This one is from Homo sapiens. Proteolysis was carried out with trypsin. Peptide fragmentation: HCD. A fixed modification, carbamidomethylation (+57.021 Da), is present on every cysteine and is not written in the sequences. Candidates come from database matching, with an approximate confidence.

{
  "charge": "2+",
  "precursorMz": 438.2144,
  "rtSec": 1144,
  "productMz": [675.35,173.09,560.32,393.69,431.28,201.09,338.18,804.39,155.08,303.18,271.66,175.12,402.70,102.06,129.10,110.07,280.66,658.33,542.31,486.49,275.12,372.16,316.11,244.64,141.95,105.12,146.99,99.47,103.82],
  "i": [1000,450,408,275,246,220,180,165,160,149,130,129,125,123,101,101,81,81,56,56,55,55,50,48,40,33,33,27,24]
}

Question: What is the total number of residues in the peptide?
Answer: 7 residues in total.

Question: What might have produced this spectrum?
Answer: AEDEKQR
P(correct): 99%

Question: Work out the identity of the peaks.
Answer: 102.06: imm. E, 173.09: a2, 175.12: y1, 201.09: b2, 271.66: y4-H2O(2+), 280.66: y4(2+), 303.18: y2, 316.11: b3, 338.18: y5(2+), 393.69: y6-H2O(2+), 402.70: y6(2+), 431.28: y3, 560.32: y4, 675.35: y5, 804.39: y6

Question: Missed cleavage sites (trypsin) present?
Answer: The sequence shows 1: after K5.

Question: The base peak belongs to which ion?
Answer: m/z 675.35 is due to y5, that is, the last 5 residues (DEKQR), charge 1+.

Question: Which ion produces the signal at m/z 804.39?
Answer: The annotation at m/z 804.39 is y6, which stands for the last 6 residues (EDEKQR), charge 1+.

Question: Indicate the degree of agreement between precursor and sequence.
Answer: Compared with the calculated m/z (438.2145), the error amounts to -0.2 ppm.